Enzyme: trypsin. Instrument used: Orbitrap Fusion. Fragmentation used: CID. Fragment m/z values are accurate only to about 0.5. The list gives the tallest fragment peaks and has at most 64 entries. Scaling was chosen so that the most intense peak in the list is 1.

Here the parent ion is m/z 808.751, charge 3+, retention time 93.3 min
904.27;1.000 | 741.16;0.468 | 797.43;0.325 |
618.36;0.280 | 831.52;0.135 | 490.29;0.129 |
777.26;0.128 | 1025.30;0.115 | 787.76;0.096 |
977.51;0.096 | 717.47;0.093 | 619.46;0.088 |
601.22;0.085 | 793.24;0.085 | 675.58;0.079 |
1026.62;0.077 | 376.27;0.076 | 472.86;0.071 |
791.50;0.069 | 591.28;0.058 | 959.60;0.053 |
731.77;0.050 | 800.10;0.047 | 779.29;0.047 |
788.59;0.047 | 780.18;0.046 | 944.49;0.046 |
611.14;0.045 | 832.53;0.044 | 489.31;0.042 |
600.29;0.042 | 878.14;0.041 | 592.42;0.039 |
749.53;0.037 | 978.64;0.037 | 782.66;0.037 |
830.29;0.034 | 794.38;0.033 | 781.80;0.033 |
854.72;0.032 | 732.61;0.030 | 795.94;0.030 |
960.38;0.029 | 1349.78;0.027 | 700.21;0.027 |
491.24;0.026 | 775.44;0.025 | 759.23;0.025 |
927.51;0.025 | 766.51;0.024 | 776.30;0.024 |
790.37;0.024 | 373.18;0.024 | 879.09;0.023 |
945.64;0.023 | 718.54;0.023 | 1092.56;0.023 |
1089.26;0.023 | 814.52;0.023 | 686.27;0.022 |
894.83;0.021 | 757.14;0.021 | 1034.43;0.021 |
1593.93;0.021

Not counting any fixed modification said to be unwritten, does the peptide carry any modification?
Yes, the peptide has a TMT 6/10/11-plex tag on the N-terminus, acetylation on K4 and a TMT 6/10/11-plex tag on K16.

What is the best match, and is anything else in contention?
(tmt)-MSMK(ac)EVDEQMLNVQNK(tmt)
Assignment confidence: 99%

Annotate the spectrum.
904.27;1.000 [b13 2+] | 741.16;0.468 [b10 2+] | 797.43;0.325 [b11 2+] |
618.36;0.280 [y3] | 831.52;0.135 [y5] | 490.29;0.129 [y2] |
777.26;0.128 [none] | 1025.30;0.115 [b15 2+] | 787.76;0.096 [none] |
977.51;0.096 [b6] | 717.47;0.093 [y4] | 619.46;0.088 [y3 isotope] |
601.22;0.085 [y3-NH3] | 793.24;0.085 [none] | 675.58;0.079 [none] |
1026.62;0.077 [none] | 376.27;0.076 [y1] | 472.86;0.071 [y6 2+] |
791.50;0.069 [none] | 591.28;0.058 [none] | 959.60;0.053 [none] |
731.77;0.050 [none] | 800.10;0.047 [none] | 779.29;0.047 [none] |
788.59;0.047 [none] | 780.18;0.046 [none] | 944.49;0.046 [y6] |
611.14;0.045 [none] | 832.53;0.044 [y5 isotope] | 489.31;0.042 [b6 2+] |
600.29;0.042 [none] | 878.14;0.041 [none] | 592.42;0.039 [none] |
749.53;0.037 [b4] | 978.64;0.037 [b6 isotope] | 782.66;0.037 [none] |
830.29;0.034 [none] | 794.38;0.033 [none] | 781.80;0.033 [none] |
854.72;0.032 [none] | 732.61;0.030 [none] | 795.94;0.030 [none] |
960.38;0.029 [none] | 1349.78;0.027 [none] | 700.21;0.027 [none] |
491.24;0.026 [y2 isotope] | 775.44;0.025 [none] | 759.23;0.025 [none] |
927.51;0.025 [y6-NH3] | 766.51;0.024 [none] | 776.30;0.024 [none] |
790.37;0.024 [none] | 373.18;0.024 [none] | 879.09;0.023 [none] |
945.64;0.023 [y6 isotope] | 718.54;0.023 [y4 isotope] | 1092.56;0.023 [b7] |
1089.26;0.023 [none] | 814.52;0.023 [y5-NH3] | 686.27;0.022 [none] |
894.83;0.021 [none] | 757.14;0.021 [none] | 1034.43;0.021 [none] |
1593.93;0.021 [none]

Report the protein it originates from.
Tubulin beta-4B chain (TUBB4B, P68371), residues 321 to 336; it is shared, with other genes numbering 3.

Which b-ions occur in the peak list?
b4, b6, b7, b10, b11, b13 and b15.

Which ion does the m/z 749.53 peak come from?
For m/z 749.53, the assignment is b4: the first 4 residues (MSMK), charge 1+.